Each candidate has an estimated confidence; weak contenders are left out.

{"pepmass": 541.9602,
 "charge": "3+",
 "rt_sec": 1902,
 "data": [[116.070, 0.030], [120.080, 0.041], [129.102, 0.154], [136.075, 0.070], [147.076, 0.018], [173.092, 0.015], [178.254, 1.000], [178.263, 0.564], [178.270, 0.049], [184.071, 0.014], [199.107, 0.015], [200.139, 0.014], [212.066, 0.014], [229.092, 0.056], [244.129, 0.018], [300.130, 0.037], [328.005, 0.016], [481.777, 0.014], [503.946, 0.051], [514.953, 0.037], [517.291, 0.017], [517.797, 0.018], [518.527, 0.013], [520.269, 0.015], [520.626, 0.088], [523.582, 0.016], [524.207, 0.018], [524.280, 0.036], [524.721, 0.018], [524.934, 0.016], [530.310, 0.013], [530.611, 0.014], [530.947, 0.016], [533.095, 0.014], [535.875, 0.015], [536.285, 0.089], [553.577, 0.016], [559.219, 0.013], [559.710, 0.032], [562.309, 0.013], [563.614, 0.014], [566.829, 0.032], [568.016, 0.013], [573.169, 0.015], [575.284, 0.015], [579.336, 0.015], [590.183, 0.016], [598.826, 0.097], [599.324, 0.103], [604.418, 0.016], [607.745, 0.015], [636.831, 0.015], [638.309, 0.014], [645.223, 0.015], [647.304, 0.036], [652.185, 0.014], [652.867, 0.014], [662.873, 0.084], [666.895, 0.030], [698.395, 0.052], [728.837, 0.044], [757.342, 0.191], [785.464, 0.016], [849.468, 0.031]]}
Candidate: NNAKYAISM(+15.99)ARKIGA [confident, 99%]
Modifications: oxidation on M9 | Calculated monoisotopic mass: 1622.8563 Da | Mass error: +1.5 ppm | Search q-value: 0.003 | Source protein: Plastin-2 (LCP1, P13796) | Location: 581-595 | Taxon: Homo sapiens | Measured neutral mass: 1622.859 Da
Interpreted peaks: [(136.075, "imm Y"), (147.076, "y(2)+"), (212.066, "b(2)-NH3+"), (229.092, "b(2)+"), (300.130, "b(3)+"), (481.777, "y(9)++"), (503.946, "y(14)+++"), (517.291, "y(10)++"), (517.797, "y(10)++ isotope"), (520.626, "prec-CH4SO+++"), (536.285, "prec-NH3+++"), (566.829, "y(11)-CH4SO++"), (598.826, "y(11)++"), (599.324, "y(11)++ isotope"), (662.873, "y(12)++"), (698.395, "y(13)++"), (785.464, "y(8)-CH4SO+"), (849.468, "y(8)+")]

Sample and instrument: The analysed material came from Homo sapiens. Sample conditions: material: brain tumor tissue; clinical group: medulloblastoma; extract: HLA class II immunoprecipitation (Tü39 and L243). Protease treatment was omitted before the peptides were measured. Instrument and fragmentation method: Orbitrap Fusion Lumos, HCD.